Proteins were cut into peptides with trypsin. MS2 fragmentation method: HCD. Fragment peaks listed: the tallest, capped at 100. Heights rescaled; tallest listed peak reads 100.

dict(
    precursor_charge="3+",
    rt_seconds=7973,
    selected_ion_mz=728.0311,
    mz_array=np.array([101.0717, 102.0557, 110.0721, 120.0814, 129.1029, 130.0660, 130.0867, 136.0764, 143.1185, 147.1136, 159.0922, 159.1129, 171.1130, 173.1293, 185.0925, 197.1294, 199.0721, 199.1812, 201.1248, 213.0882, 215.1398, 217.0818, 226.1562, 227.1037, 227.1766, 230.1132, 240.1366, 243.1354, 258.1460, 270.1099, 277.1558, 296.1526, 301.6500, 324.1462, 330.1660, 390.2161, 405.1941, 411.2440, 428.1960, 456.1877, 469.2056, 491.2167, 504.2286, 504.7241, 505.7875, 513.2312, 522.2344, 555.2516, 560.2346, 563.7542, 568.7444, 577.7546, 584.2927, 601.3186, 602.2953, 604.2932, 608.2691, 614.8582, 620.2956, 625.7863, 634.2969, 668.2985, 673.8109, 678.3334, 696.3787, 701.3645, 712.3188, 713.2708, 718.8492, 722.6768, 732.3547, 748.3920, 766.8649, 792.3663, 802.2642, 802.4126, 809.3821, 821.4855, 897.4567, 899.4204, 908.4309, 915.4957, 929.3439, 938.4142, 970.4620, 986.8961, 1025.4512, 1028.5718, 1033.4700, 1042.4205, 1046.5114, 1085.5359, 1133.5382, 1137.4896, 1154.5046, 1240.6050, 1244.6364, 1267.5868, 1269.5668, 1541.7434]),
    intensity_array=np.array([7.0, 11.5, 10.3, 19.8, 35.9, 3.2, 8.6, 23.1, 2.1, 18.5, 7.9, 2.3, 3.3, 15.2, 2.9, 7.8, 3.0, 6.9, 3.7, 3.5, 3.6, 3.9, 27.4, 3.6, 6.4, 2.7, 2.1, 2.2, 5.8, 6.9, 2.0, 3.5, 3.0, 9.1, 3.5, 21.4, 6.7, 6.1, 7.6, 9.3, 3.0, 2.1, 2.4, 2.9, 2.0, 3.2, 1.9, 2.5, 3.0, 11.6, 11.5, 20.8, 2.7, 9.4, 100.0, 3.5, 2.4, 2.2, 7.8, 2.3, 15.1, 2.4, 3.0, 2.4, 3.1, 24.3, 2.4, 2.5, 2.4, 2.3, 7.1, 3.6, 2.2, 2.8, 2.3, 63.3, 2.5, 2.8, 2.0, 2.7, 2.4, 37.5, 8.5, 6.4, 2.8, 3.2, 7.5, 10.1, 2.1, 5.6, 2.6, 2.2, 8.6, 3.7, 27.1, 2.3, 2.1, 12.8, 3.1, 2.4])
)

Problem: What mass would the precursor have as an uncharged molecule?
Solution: 2181.071 Da, calculated as (m/z − 1.00728) × 3.

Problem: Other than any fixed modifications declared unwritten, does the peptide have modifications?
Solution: No, none.

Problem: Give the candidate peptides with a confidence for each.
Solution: PKPENQDESELLTVPDGWK
Confidence: 99%

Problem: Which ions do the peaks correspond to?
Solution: immonium Q = 101.0717 | immonium E = 102.0557 | y(1)-18 = 129.1029 | y(1)-17 = 130.0867 | y(1) = 147.1136 | immonium W = 159.0922 | int TV-28 = 173.1293 | int PD-28 = 185.0925 | int VP = 197.1294 | int ES-18 = 199.0721 | int LL-28 = 199.1812 | int TV = 201.1248 | int PD = 213.0882 | int LT = 215.1398 | int ES = 217.0818 | b(2) = 226.1562 | int PE = 227.1037 | int LL = 227.1766 | int EL = 243.1354 | int PDG = 270.1099 | y(5)^2+ = 301.6500 | int SEL = 330.1660 | y(3) = 390.2161 | b(7)^2+ = 405.1941 | int PDGW = 456.1877 | int PENQ = 469.2056 | b(9)-18^2+ = 504.2286 | b(9)-17^2+ = 504.7241 | y(9)-18^2+ = 505.7875 | b(9)^2+ = 513.2312 | b(10)-18^2+ = 568.7444 | b(10)^2+ = 577.7546 | y(5) = 602.2953 | b(11)-17^2+ = 625.7863 | b(11)^2+ = 634.2969 | y(6) = 701.3645 | b(13)-18^2+ = 732.3547 | y(7) = 802.4126 | b(7) = 809.3821 | y(8) = 915.4957 | y(17)-17^2+ = 970.4620 | b(9) = 1025.4512 | y(9) = 1028.5718 | b(10) = 1154.5046 | b(11) = 1267.5868

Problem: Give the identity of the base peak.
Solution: That peak, m/z 602.2953, is y(5): the last 5 residues (PDGWK), charge 1+.

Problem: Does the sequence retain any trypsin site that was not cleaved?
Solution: Count: 0.

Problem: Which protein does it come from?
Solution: KRR1 small subunit processome component homolog (KRR1, Q13601), residues 23 to 41.